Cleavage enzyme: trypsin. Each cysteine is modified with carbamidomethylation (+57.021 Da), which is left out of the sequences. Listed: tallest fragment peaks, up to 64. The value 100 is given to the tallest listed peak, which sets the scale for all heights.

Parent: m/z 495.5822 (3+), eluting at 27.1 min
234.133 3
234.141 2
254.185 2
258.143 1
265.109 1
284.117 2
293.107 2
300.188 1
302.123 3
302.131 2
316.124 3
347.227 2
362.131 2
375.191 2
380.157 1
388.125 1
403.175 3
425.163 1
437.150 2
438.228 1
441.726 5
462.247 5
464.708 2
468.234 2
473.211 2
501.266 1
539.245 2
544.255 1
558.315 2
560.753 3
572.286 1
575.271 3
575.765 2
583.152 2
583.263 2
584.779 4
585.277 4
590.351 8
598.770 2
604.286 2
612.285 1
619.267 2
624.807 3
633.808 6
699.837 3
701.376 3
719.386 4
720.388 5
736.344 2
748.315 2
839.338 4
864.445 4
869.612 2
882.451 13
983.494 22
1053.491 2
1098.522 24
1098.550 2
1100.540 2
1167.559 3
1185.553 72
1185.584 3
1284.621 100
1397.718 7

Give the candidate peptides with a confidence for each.
1) SLVSDTYEKDLSK: confident

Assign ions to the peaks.
234.141 y2
347.227 y3
462.247 y4
590.351 y5
719.386 y6
882.451 y7
441.726 y7^2
983.494 y8
1098.522 y9
1185.553 y10
1284.621 y11
1397.718 y12
300.188 b3
701.376 y6-18
864.445 y7-18
1167.559 y10-18
633.808 y11-18^2
585.277 b6-18
560.753 b10-18^2
258.143 int. EK
302.131 int. VSD

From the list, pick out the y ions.
y2, y3, y4, y5, y6, y7, y8, y9, y10, y11 and y12.

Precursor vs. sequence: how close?
m/z calculated: 495.5875. Resulting error: -10.6 ppm.

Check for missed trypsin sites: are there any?
After K9; 1 in total.